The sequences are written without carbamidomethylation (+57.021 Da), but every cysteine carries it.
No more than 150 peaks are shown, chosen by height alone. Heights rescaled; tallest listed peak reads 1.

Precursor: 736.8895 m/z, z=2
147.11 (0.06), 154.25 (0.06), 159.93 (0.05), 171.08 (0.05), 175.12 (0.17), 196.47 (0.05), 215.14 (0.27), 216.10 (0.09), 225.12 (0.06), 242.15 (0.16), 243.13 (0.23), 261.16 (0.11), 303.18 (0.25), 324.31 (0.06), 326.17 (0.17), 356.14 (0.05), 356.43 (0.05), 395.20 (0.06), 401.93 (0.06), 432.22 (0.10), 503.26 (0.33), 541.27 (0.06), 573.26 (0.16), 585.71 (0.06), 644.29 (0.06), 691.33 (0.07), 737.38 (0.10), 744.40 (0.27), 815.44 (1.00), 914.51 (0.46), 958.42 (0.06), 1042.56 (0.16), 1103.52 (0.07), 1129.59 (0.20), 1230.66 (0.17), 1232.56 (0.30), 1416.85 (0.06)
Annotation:
y1 +R	175.12
y2 +Q	303.18
y3 +E	432.22
y4 +A	503.26
y6 +QI	744.40
y7 +A	815.44
y8 +V	914.51
y9 +Q	1042.56
y10 +S	1129.59
b2 +EL	243.13
b2-H2O	225.12
b3-H2O	326.17
b5-H2O	541.27
a2	215.14
internal-SQ	216.10
internal-QI	242.15
Best candidate: ELTSQVAQIAEQR
Certainty: 99%
Mods: none | Chemical formula: C61H105N19O23 | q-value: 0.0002 | Source protein: Vacuolar protein sorting-associated protein 18 homolog (vps-18, Q23194) | Order taken from the database: E1-L2, Q8-I9

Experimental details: Source organism: Caenorhabditis elegans. Experimental condition: material: whole worm lysate, RNA bait pulldown; time: gravid adult; medium: NGM plates with E. coli HB101. Digestion was done with trypsin. The instrument in this experiment was Q Exactive. Where isotope peaks gave a fragment's charge, it was converted to its singly charged m/z.